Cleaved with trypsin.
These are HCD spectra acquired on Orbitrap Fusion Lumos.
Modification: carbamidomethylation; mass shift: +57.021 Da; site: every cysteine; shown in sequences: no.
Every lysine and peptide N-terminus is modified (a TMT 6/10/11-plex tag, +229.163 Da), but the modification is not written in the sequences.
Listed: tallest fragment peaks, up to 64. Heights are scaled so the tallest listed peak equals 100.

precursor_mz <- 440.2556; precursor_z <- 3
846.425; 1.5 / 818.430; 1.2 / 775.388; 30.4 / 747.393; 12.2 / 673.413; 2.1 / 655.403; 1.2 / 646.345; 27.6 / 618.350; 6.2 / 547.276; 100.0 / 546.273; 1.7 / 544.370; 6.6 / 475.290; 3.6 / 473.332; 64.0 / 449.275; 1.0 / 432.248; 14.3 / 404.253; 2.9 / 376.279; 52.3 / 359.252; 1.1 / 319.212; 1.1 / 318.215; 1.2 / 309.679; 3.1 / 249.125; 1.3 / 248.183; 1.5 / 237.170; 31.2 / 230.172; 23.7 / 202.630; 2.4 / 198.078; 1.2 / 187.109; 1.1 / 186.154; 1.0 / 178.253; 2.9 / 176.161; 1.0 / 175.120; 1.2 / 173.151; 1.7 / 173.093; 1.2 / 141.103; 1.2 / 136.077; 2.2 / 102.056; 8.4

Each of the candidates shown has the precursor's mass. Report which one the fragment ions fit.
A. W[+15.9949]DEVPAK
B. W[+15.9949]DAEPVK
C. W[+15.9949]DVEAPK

Answer: C

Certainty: strong
Labelled peaks: immonium E 102.056 | intact tag 230.172 | y2++ 237.170 | y1-NH3 359.252 | y1 376.279 | a1 404.253 | b1 432.248 | y2 473.332 | y3 544.370 | b2 547.276 | a3 618.350 | b3 646.345 | y4-H2O 655.403 | y4 673.413 | a4 747.393 | b4 775.388 | a5 818.430 | b5 846.425